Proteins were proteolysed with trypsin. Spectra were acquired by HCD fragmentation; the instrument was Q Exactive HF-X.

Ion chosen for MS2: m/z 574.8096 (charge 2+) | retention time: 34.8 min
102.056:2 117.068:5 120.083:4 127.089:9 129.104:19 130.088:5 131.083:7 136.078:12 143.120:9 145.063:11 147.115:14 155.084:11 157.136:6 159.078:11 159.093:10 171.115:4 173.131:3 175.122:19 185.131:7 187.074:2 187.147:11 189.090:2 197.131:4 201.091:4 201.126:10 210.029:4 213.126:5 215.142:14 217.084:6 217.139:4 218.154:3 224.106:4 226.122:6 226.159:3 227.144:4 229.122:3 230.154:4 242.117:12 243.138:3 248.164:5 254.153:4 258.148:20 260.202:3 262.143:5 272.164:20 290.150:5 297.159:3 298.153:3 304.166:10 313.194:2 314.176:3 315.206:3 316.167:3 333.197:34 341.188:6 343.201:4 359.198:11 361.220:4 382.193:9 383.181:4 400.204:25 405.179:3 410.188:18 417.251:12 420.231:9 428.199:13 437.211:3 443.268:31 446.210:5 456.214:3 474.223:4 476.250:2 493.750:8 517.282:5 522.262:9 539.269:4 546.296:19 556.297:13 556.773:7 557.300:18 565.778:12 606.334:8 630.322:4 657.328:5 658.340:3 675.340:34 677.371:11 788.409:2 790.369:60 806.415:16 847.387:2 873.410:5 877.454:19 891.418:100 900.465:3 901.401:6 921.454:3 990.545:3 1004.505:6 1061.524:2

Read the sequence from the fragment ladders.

With a charge of 2+, the precursor at m/z 574.8096 amounts to 1147.605 Da as a neutral molecule.

y ladder, read from the C-terminal end, beginning with water plus a proton (19.018):
y1 147.115: +128.097 = K
y2 218.154: +71.039 = A
y4 443.268: +225.114 = perhaps P + Q (order unknown)
y5 606.334: +163.066 = Y
y6 677.371: +71.037 = A
y7 806.415: +129.044 = E
y8 877.454: +71.039 = A
y9 990.545: +113.091 = L/I
Remainder from the last y ion to MH+: 158.07 = perhaps A + S, or G + T (order unknown)

Starting from a proton (1.007), the b series reads from the N-terminus:
b2 159.078: +158.071 = perhaps A + S, or G + T (order unknown)
b3 272.164: +113.086 = L/I
b4 343.201: +71.037 = A

Result: [158.071 Da]LAEAY[225.114 Da]AK, incomplete where a mass is shown. L stands for leucine or isoleucine, which have the same mass.

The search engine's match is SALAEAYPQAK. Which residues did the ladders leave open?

- SA: calculated 158.069, observed 158.071
- PQ: calculated 225.111, observed 225.114
The peptide's calculated mass is 1147.587 Da.

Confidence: 99%
Annotation: immonium E 102.056, y1-H2O 129.104, y1-NH3 130.088, a2 131.083, immonium Y 136.078, y1 147.115, b2 159.078, y2-NH3 201.126, y2 218.154, b3-H2O 254.153, b3 272.164, a4 315.206, b4 343.201, y4 443.268, y5 606.334, y6 677.371, y7-H2O 788.409, y7 806.415, y8 877.454, y9 990.545